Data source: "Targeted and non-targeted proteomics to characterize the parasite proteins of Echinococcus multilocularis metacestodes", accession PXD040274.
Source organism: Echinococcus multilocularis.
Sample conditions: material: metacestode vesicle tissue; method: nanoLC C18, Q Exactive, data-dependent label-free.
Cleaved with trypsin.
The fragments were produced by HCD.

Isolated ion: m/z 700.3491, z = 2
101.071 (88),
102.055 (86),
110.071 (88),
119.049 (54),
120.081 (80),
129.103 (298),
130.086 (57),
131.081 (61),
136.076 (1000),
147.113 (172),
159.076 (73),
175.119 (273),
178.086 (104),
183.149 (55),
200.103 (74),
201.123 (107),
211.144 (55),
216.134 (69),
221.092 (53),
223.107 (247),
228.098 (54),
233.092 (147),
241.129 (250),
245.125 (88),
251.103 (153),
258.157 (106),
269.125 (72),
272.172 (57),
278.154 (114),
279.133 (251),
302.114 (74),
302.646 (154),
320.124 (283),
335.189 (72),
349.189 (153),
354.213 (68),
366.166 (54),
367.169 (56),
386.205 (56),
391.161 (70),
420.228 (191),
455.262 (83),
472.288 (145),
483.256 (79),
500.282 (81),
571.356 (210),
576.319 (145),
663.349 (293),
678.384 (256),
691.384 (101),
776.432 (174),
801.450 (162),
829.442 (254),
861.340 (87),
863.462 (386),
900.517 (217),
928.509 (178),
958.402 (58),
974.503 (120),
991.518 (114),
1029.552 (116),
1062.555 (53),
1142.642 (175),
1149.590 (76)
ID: YSSAQSLSGVAAMK
Probability correct: 99%
Molecular formula: C59H98N16O21S; Calculated monoisotopic mass: 1398.6813 Da; Error: +1.7 ppm; Explained intensity: 51%; Bond coverage: 11 of 13; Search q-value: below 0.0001; Protein match: Sorting nexin 2 (EmuJ_000828200, A0A068Y7D1); Protein's organism: Echinococcus multilocularis; Neutral mass: 1398.684 Da
Peak annotations: imm. Y 136.076; y9+ 863.462; y1-H2O+ 129.103; y7+ 663.349; b3-H2O+ 320.124; a2+ 223.107; y4+ 420.228; y8+ 776.432; y1+ 147.113; b2+ 251.103; y3+ 349.189; b2-H2O+ 233.092; y6+ 576.319; y10-NH3+ 974.503; y10+ 991.518; y2+ 278.154; int(SL) 201.123; imm. Q 101.071; y12+ 1149.590; int(AQ) 200.103; int(SA) 159.076; b4-H2O+ 391.161; int(SA-CO) 131.081; y1-NH3+ 130.086; y11+ 1062.555
Looks chimeric with: TRIEVTEVPISR/2 at m/z 700.40, with y1+ 175.119; b2+ 258.157; y4+ 472.288; b4+ 500.282; y5+ 571.356; y7+ 801.450; b7+ 829.442; y8+ 900.517; b8+ 928.509; y9+ 1029.552; y10+ 1142.642